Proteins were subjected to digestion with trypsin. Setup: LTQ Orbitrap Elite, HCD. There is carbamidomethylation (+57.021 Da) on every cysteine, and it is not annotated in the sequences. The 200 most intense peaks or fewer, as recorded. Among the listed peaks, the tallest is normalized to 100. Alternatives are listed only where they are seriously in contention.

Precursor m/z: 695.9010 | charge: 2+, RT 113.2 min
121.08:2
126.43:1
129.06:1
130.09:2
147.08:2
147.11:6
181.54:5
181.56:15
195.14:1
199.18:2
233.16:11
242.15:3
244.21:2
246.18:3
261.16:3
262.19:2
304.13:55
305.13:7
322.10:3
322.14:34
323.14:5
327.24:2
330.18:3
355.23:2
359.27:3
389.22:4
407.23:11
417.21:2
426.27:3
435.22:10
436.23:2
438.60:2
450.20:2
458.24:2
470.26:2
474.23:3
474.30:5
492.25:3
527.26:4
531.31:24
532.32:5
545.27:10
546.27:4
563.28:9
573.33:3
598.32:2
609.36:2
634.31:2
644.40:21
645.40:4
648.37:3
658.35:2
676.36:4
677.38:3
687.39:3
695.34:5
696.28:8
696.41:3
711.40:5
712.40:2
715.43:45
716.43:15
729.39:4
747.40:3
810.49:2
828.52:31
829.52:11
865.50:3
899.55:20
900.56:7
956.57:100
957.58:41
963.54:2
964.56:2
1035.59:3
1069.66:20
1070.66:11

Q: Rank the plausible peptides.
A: SSFIGAIAIGDLVK
How sure: 0.99
Other contenders: nothing close

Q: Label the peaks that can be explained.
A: 147.11 (y1), 246.18 (y2), 359.27 (y3), 474.30 (y4), 531.31 (y5), 644.40 (y6), 715.43 (y7), 828.52 (y8), 899.55 (y9), 956.57 (y10), 1069.66 (y11), 322.14 (b3), 435.22 (b4), 492.25 (b5), 563.28 (b6), 676.36 (b7), 747.40 (b8), 130.09 (y1-NH3), 304.13 (b3-H2O), 417.21 (b4-H2O), 474.23 (b5-H2O), 545.27 (b6-H2O), 658.35 (b7-H2O), 729.39 (b8-H2O), 147.08 (a2), 407.23 (a4), 648.37 (a7), 687.39 (precursor-NH3²⁺), 129.06 (int. GA), 233.16 (int. FI-CO), 242.15 (int. IGA), 261.16 (int. FI), 355.23 (int. IGAI), 389.22 (int. FIGA), 305.13 (b3-H2O M+1), 323.14 (b3 M+1), 436.23 (b4 M+1), 532.32 (y5 M+1), 546.27 (b6-H2O M+1), 645.40 (y6 M+1), 716.43 (y7 M+1), 829.52 (y8 M+1), 900.56 (y9 M+1), 957.58 (y10 M+1), 1070.66 (y11 M+1)

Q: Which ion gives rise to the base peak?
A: What appears at m/z 956.57 is y10, namely the last 10 residues (GAIAIGDLVK), charge 1+.

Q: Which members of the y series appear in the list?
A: y1, y2, y3, y4, y5, y6, y7, y8, y9, y10 and y11.

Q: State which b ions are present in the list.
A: b3, b4, b5, b6, b7 and b8.